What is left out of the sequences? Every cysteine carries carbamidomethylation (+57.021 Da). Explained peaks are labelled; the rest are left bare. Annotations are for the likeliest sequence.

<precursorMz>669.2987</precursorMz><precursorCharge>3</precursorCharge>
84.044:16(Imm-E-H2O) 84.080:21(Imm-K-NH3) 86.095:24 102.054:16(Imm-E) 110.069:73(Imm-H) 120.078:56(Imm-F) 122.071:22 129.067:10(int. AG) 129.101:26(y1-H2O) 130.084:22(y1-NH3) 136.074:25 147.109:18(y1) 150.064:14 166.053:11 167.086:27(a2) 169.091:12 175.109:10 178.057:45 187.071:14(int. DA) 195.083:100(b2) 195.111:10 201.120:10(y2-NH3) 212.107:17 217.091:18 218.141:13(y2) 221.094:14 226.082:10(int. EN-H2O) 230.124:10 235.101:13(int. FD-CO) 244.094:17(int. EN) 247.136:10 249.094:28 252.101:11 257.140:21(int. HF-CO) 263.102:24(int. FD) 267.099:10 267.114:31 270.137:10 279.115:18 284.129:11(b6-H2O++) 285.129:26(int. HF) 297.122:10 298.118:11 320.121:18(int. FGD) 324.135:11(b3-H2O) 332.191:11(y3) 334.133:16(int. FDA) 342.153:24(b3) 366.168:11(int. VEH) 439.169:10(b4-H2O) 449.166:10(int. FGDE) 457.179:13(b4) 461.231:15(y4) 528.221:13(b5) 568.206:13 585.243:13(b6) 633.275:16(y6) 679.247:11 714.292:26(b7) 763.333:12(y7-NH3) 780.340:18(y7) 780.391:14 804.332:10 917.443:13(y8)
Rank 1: GHFDAGEFVEHFGDENAK [very high, 99%]
PTMs: none | Elemental formula: C89H120N24O30 | Monoisotopic mass: 2004.8602 Da | Precursor error: +7.0 ppm | Bonds covered: 13 of 17

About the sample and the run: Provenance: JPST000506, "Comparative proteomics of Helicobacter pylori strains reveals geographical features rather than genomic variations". Conditions of this sample: organism: Helicobacter pylori. Digest: trypsin.